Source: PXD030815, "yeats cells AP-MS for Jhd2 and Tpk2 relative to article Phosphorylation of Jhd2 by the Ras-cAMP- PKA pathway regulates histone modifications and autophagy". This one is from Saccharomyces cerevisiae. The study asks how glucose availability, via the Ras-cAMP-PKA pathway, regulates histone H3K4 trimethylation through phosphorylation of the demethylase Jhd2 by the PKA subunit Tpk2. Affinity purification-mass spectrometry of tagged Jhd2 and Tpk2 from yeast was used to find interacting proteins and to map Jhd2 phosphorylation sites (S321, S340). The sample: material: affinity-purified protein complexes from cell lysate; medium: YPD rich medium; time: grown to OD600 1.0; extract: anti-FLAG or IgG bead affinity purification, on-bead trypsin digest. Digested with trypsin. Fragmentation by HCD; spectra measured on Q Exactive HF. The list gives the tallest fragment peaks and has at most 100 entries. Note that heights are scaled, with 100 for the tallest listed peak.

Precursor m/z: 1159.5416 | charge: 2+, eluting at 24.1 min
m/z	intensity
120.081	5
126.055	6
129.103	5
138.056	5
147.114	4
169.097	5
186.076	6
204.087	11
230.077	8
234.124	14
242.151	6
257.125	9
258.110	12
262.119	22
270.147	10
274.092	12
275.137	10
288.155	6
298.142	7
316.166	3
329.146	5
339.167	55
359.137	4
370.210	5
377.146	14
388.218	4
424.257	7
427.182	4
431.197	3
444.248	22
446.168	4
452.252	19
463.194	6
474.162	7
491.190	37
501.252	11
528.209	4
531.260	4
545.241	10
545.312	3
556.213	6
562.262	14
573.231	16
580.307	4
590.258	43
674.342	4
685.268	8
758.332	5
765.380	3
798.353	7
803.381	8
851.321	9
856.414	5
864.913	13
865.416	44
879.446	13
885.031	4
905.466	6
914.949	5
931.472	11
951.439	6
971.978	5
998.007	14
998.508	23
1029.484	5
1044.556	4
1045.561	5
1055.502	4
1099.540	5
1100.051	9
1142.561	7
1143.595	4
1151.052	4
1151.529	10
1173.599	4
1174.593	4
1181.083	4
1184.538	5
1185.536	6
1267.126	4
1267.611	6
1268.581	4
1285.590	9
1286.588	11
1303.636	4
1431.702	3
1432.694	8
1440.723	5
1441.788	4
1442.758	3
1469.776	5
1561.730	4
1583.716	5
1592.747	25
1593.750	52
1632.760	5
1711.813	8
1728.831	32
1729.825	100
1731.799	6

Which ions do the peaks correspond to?
m/z 120.08: imm. F
m/z 129.10: y_1-H2O
m/z 147.11: y_1
m/z 234.12: a_2
m/z 262.12: b_2
m/z 270.15: TPA internal
m/z 298.14: PAE internal
m/z 329.15: DNV internal
m/z 359.14: b_3-H2O
m/z 377.15: b_3
m/z 427.18: PAEE internal
m/z 444.25: y_4
m/z 463.19: a_4
m/z 474.16: b_4-NH3
m/z 491.19: b_4
m/z 562.26: a_5
m/z 573.23: b_5-NH3
m/z 590.26: b_5
m/z 674.34: y_6
m/z 685.27: PAEEEE internal
m/z 803.38: y_7
m/z 856.41: y_15-NH3++
m/z 864.91: y_15++
m/z 931.47: y_8
m/z 1044.56: y_9
m/z 1045.56: y_9 isotope
m/z 1173.60: y_10
m/z 1174.59: y_10 isotope
m/z 1431.70: y_12
m/z 1711.81: y_15-NH3
m/z 1728.83: y_15

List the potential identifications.
NFDNVPAEEEEIKEETPAEK
Est. probability: 0.99
Other contenders: none in contention

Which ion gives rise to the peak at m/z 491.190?
m/z 491.190 = b_4; the first 4 residues (NFDN), charge 1+.

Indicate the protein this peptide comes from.
Leucine--tRNA ligase, cytoplasmic (CDC60, P26637), residues 127 to 146.

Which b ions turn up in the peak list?
b2, b3, b4 and b5.

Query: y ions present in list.
y1, y4, y6, y7, y8, y9, y10, y12 and y15.